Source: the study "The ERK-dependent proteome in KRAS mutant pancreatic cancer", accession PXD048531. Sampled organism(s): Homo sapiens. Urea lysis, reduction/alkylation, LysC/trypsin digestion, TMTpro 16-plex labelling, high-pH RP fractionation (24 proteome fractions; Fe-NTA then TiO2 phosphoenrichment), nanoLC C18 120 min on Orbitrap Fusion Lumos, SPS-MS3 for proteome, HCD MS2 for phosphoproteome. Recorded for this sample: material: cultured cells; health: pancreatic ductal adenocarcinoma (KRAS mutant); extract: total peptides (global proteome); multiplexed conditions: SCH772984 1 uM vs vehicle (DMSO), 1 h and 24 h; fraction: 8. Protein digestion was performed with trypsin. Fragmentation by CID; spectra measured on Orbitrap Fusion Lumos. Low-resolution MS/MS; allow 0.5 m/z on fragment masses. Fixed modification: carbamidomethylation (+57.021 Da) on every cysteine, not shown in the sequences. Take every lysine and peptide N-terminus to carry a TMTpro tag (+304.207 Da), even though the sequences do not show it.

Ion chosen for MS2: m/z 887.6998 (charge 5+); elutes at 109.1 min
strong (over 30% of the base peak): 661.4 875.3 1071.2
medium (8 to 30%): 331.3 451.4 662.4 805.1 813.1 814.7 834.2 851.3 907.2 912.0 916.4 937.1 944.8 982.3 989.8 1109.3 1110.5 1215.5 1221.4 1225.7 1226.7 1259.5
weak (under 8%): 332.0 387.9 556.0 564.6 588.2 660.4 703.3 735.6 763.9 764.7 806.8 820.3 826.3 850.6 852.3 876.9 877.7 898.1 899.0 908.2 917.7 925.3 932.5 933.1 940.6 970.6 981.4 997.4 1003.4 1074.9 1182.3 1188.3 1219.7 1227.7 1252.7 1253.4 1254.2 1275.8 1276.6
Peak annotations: {"331.3": "y3++", "387.9": "y4++", "451.4": "y1", "661.4": "y3", "662.4": "y3 isotope", "805.1": "y19+++", "814.7": "b13++", "875.3": "y21+++", "907.2": "b15++", "997.4": "b7", "1109.3": "b19++ or y28+++", "1225.7": "b9", "1226.7": "b9 isotope"}
Sequence: LSSSFGNLDPFGTGQPLPPLQIPQQTAQHSIVLPLK (probable)
PTMs: only the fixed ones | Calculated mass: 4433.4608 Da | Intensity explained: 42% | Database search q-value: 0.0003 | Protein: Protein transport protein Sec31A (SEC31A, O94979) | Location: 349-384